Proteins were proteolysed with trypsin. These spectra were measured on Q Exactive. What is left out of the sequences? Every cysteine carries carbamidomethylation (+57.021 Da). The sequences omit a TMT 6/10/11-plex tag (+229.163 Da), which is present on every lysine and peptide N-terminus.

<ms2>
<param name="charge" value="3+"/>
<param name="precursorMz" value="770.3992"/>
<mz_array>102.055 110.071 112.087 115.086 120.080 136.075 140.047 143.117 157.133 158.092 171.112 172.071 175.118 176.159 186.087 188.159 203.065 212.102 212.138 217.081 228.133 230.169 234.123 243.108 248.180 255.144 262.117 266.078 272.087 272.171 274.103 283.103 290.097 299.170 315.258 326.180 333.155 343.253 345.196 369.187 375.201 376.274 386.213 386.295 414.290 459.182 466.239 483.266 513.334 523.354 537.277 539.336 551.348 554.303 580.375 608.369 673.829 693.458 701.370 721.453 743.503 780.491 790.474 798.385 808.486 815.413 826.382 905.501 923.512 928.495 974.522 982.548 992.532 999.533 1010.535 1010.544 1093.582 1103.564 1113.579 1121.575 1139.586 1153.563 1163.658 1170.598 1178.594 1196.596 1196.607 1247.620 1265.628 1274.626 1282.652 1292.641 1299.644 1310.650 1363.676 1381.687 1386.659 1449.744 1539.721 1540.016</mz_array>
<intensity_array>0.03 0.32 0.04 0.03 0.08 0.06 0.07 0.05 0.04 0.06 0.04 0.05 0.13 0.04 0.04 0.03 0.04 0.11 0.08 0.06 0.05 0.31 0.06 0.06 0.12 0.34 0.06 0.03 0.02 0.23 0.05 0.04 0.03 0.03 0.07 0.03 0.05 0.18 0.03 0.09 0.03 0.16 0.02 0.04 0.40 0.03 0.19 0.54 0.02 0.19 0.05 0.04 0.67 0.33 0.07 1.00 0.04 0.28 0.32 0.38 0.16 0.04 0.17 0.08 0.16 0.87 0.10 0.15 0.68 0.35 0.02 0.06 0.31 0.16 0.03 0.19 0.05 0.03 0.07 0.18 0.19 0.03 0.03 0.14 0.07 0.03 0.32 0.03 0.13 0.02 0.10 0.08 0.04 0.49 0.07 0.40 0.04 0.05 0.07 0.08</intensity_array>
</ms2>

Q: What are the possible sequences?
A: LAHGLSDSEGNAINFAPNPR, 99%

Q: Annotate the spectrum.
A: 175.12 -> y1; 272.17 -> y2; 386.21 -> y3; 483.27 -> y4; 554.30 -> y5; 701.37 -> y6; 815.41 -> y7; 928.50 -> y8; 999.53 -> y9; 1113.58 -> y10; 1170.60 -> y11; 1299.64 -> y12; 343.25 -> b1; 414.29 -> b2; 551.35 -> b3; 608.37 -> b4; 721.45 -> b5; 808.49 -> b6; 923.51 -> b7; 1010.54 -> b8; 1139.59 -> b9; 1196.61 -> b10; 1310.65 -> b11; 1381.69 -> b12; 158.09 -> y1-NH3; 255.14 -> y2-NH3; 369.19 -> y3-NH3; 466.24 -> y4-NH3; 537.28 -> y5-NH3; 798.39 -> y7-NH3; 1153.56 -> y11-NH3; 790.47 -> b6-H2O; 905.50 -> b7-H2O; 992.53 -> b8-H2O; 1121.58 -> b9-H2O; 1178.59 -> b10-H2O; 1292.64 -> b11-H2O; 1363.68 -> b12-H2O; 315.26 -> a1; 386.30 -> a2; 523.35 -> a3; 580.38 -> a4; 693.46 -> a5; 780.49 -> a6; 982.55 -> a8; 1282.65 -> a11; 143.12 -> internal GL-CO; 171.11 -> internal GL; 172.07 -> internal GN; 186.09 -> internal NA; 203.07 -> internal SD; 212.10 -> internal PN; 217.08 -> internal SE; 228.13 -> internal IN; 234.12 -> internal NF-CO; 243.11 -> internal GNA; 262.12 -> internal NF; 272.09 -> internal SDS-H2O; 274.10 -> internal SEG; 290.10 -> internal SDS; 299.17 -> internal NAI; 333.16 -> internal NFA; 375.20 -> internal INF; 102.06 -> E immonium; 110.07 -> H immonium; 112.09 -> R-NH3 immonium; 120.08 -> F immonium; 230.17 -> tag ion

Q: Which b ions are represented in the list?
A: b1, b2, b3, b4, b5, b6, b7, b8, b9, b10, b11 and b12.

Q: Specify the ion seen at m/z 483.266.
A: The peak at m/z 483.266 is y4: the last 4 residues (PNPR), charge 1+.

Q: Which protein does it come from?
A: DUF4706 domain-containing protein (NEMVEDRAFT_v1g197840, A7RJ21), residues 127 to 146.